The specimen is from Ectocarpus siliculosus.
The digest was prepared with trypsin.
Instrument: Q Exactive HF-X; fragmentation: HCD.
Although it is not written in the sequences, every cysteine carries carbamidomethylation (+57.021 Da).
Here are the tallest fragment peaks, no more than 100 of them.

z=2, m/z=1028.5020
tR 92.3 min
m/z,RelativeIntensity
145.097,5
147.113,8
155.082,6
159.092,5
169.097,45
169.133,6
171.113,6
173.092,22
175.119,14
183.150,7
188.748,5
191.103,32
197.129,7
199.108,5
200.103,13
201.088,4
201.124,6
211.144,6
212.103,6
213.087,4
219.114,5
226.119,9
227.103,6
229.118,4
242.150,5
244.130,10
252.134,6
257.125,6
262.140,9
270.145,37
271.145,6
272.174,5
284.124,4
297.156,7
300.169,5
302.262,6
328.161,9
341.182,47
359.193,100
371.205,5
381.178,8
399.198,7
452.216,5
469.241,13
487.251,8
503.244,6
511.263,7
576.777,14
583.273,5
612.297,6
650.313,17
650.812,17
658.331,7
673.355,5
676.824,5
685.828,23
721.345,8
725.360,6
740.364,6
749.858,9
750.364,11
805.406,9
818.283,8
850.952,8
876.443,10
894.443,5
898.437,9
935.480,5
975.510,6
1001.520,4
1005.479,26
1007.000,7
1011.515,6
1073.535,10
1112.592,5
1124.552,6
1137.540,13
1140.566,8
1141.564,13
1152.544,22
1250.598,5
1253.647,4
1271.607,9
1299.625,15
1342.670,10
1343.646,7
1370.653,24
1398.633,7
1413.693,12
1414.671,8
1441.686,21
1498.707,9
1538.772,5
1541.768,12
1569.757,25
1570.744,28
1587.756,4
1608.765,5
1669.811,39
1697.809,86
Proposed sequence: RAGPEFFAEFFAAGAQPATA [99%]
Mods: none; Molecular formula: C96H134N24O27; Calculated mass: 2054.9850 Da; Share of listed intensity explained: 69%; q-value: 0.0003; Source protein: hydroxymethylbilane synthase (PBGD, D7FMY2); Protein positions: 354-373; Order not fixed by the main ion series: R1-E5, T19-A20
Fragment ions: 155.082 -> int GP | 169.097 -> int PA | 173.092 -> y2-H2O | 191.103 -> y2 | 199.108 -> int PE-CO | 200.103 -> int AQ | 201.088 -> int AE | 219.114 -> int FA | 226.119 -> int QP | 227.103 -> int PE | 244.130 -> y3-H2O | 252.134 -> int PAT-H2O | 257.125 -> int GAQ | 262.140 -> y3 | 270.145 -> int PAT | 284.124 -> int GPE | 297.156 -> int AQP | 328.161 -> int AGAQ | 341.182 -> y4-H2O | 359.193 -> y4 | 469.241 -> y5-H2O | 487.251 -> y5 | 511.263 -> b5 | 576.777 -> b10^2 | 650.313 -> b11^2 | 650.812 -> b11^2 M+1 | 658.331 -> b6 | 676.824 -> b12-H2O^2 | 685.828 -> b12^2 | 721.345 -> b13^2 | 740.364 -> y9-NH3 | 749.858 -> b14^2 | 750.364 -> b14^2 M+1 | 805.406 -> b7 | 876.443 -> b8 | 1005.479 -> b9 | 1124.552 -> a10 | 1152.544 -> b10 | 1299.625 -> b11 | 1370.653 -> b12 | 1413.693 -> a13 | 1441.686 -> b13 | 1498.707 -> b14 | 1569.757 -> b15 | 1669.811 -> a16 | 1697.809 -> b16